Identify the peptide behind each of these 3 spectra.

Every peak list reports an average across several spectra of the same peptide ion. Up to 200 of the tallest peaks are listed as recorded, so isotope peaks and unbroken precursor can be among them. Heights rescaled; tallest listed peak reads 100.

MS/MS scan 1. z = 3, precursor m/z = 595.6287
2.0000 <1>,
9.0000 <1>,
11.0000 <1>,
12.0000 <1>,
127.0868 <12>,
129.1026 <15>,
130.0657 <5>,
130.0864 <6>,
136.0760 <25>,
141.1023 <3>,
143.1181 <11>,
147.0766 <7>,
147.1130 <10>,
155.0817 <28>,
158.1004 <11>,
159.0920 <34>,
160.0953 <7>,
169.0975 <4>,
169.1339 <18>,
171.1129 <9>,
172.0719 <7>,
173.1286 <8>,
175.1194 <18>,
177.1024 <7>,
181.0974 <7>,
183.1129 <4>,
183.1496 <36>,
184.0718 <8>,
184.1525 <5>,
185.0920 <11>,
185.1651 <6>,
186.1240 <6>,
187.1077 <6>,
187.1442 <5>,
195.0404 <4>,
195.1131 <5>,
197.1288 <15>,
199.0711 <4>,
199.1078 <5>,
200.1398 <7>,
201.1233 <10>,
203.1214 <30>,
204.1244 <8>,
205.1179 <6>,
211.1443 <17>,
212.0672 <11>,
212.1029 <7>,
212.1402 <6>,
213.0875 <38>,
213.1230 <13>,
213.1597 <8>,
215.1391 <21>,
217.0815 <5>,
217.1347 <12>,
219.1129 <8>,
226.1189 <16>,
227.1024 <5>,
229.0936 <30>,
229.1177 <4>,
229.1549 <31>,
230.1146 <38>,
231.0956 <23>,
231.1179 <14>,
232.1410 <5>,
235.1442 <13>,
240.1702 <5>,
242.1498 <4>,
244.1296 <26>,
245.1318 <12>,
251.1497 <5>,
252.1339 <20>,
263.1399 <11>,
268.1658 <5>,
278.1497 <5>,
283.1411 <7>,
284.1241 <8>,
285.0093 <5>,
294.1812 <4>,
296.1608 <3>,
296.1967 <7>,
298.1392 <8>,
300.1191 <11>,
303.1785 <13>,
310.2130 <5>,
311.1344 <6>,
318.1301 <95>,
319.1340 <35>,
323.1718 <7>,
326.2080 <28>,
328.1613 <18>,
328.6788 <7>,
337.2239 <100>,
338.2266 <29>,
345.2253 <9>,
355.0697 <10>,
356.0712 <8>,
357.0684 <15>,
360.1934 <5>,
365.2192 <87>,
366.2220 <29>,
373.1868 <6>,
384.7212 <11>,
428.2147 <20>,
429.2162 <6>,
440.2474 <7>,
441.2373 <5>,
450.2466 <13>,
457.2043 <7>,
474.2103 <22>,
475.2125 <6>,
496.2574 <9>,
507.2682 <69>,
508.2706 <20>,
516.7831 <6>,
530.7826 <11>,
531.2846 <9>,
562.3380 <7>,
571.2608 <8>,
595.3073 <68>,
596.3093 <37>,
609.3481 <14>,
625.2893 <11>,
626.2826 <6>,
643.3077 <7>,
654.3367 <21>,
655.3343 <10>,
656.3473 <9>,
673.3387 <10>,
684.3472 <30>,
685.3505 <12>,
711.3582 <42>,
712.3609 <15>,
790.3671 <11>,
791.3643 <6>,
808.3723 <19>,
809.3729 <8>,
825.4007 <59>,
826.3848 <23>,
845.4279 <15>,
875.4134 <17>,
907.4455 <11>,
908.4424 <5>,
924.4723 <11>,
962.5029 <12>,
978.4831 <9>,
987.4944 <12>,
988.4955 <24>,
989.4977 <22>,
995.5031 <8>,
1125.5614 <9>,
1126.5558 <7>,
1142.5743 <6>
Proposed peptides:
* NNVESVFAVNGFGFAGR | 99%
Modified residues: none; Protein: Multidrug efflux pump subunit AcrB (acrB, P31224); Stretches of unproven order: S5-V6
Fragment matches:
- 175.1194: y1
- 212.0672: b2-17
- 229.0936: b2
- 232.1410: y2
- 303.1785: y3
- 311.1344: b3-17
- 328.1613: b3
- 429.2162: a4
- 450.2466: y4
- 457.2043: b4
- 507.2682: y5
- 508.2706: y5 isotope
- 625.2893: b6-18
- 626.2826: b6-17
- 643.3077: b6
- 654.3367: y6
- 655.3343: y6 isotope
- 711.3582: y7
- 712.3609: y7 isotope
- 790.3671: b7
- 791.3643: b7 isotope
- 808.3723: y8-17
- 809.3729: y8-17 isotope
- 825.4007: y8
- 907.4455: y9-17
- 908.4424: y9-17 isotope
- 924.4723: y9
- 978.4831: y10-17
- 995.5031: y10
- 1142.5743: y11

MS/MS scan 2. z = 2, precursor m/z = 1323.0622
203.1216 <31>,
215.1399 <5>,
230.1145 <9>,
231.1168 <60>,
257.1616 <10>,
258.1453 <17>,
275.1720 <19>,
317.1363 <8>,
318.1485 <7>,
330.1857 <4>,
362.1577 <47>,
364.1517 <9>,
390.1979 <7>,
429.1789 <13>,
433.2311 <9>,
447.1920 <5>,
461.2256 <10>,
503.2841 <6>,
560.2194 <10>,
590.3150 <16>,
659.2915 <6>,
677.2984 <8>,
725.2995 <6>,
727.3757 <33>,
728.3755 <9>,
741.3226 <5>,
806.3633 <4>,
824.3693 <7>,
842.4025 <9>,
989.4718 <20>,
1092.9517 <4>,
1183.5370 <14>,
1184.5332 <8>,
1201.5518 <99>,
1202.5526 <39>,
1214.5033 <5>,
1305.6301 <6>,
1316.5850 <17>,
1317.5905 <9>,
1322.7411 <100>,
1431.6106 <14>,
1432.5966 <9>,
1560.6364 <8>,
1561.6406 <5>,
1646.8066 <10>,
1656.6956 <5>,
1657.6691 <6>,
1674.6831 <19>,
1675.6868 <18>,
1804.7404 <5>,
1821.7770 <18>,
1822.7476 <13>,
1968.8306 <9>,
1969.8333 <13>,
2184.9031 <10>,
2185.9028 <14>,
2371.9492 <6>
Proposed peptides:
* MVMVSEFFNEDDPDFDHSLDQK | 99%
Modified residues: none; Protein: Spermidine/putrescine import ATP-binding protein PotA (potA, P69874); Stretches of unproven order: M1-V2, S5-E6, P13-D14, Q21-K22
Fragment matches:
- 203.1216: a2
- 231.1168: b2
- 257.1616: y2-18
- 258.1453: y2-17
- 275.1720: y2
- 318.1485: int(MVS)
- 330.1857: int(VMV)
- 362.1577: b3
- 364.1517: int(SEF)
- 390.1979: y3
- 433.2311: a4
- 447.1920: int(MVSE)
- 461.2256: b4
- 503.2841: y4
- 590.3150: y5
- 659.2915: b6-18
- 677.2984: b6
- 727.3757: y6
- 728.3755: y6 isotope
- 806.3633: b7-18
- 824.3693: b7
- 842.4025: y7
- 989.4718: y8
- 1092.9517: y18^2+
- 1183.5370: y10-18
- 1184.5332: y10-18 isotope
- 1201.5518: y10
- 1202.5526: y10 isotope
- 1316.5850: y11
- 1317.5905: y11 isotope
- 1431.6106: y12
- 1432.5966: y12 isotope
- 1560.6364: y13
- 1561.6406: y13 isotope
- 1657.6691: y14-17
- 1674.6831: y14
- 1675.6868: y14 isotope
- 1804.7404: y15-17
- 1821.7770: y15
- 1968.8306: y16
- 1969.8333: y16 isotope
- 2184.9031: y18
- 2185.9028: y18 isotope

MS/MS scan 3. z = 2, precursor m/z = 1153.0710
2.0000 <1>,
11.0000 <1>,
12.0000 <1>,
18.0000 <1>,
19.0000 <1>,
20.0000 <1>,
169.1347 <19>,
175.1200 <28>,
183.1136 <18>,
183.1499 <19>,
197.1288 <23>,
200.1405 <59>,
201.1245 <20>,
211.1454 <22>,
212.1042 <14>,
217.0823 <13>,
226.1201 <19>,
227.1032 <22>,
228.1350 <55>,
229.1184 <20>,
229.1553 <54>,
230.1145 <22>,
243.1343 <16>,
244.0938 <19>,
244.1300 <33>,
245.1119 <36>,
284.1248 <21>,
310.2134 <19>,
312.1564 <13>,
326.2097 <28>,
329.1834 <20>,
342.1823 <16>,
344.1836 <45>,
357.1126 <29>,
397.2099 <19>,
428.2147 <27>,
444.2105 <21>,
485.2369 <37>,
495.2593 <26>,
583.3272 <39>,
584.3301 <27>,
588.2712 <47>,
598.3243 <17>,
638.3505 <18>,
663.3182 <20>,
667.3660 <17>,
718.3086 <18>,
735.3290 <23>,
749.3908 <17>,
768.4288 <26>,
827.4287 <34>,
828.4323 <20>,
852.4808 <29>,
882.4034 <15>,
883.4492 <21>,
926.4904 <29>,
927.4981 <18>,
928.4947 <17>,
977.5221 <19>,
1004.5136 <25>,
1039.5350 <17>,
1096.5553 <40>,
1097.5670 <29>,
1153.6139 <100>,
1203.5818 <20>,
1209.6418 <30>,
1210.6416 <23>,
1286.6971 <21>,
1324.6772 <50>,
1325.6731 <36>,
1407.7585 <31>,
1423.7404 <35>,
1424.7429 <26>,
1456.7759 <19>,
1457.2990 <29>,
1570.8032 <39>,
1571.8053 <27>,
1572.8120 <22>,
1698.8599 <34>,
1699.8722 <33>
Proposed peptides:
* NLTDYGAFVDLGGVDGLLHITD | 99%
Modified residues: none; Protein: Small ribosomal subunit protein bS1 (rpsA, P0AG67); Stretches of unproven order: N1-L2, G6-A7, G13-V14, G16-L17, H19-D22
Fragment matches:
- 200.1405: a2
- 217.0823: y2-18
- 228.1350: b2
- 312.1564: b3-17
- 329.1834: b3
- 444.2105: b4
- 485.2369: y4
- 598.3243: y5
- 718.3086: b7-17
- 735.3290: b7
- 768.4288: y7
- 882.4034: b8
- 883.4492: y8
- 1039.5350: y10
- 1096.5553: y11
- 1097.5670: y11 isotope
- 1209.6418: y12
- 1210.6416: y12 isotope
- 1324.6772: y13
- 1325.6731: y13 isotope
- 1423.7404: y14
- 1424.7429: y14 isotope
- 1570.8032: y15
- 1571.8053: y15 isotope
- 1572.8120: y15 2nd isotope
- 1698.8599: y17
- 1699.8722: y17 isotope

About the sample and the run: Organism: Escherichia coli. The experiment used HCD for fragmentation.